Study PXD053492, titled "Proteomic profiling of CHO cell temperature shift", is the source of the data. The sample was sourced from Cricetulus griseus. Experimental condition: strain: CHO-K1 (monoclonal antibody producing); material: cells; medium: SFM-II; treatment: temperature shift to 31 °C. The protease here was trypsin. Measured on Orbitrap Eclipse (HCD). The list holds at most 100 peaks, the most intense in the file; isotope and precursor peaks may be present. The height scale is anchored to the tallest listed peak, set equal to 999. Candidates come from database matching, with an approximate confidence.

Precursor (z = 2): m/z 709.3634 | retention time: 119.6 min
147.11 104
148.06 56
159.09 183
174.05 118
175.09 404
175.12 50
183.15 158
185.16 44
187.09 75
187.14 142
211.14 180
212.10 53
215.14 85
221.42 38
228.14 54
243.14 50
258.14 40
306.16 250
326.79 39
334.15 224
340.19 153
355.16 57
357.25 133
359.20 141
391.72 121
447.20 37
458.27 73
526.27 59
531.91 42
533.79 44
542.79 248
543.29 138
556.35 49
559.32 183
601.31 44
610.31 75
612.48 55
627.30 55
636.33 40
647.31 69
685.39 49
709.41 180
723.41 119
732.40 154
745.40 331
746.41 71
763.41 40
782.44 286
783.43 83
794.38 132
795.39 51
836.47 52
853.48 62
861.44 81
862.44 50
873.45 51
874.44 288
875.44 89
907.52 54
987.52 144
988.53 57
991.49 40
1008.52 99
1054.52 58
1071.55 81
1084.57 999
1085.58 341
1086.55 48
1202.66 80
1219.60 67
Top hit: FWPLEWTVPSR - almost certain
Calculated monoisotopic mass: 1416.7190 Da | Bond coverage: 8 of 10 | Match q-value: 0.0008 | Peptide ends: one end was not made by the enzyme | Residues the ladder does not order: F1-W2, P9-S10
Peak annotations:
159.09,imm(W)
175.12,y1
183.15,int PL-CO
211.14,int PL
215.14,int LE-CO
243.14,int LE
306.16,a2
334.15,b2
340.19,int PLE
359.20,y3
458.27,y4
533.79,y9-H2O^2
542.79,y9^2
543.29,y9^2 iso1
559.32,y5
745.40,y6
874.44,y7
875.44,y7 iso1
987.52,y8
988.53,y8 iso1
1084.57,y9
1085.58,y9 iso1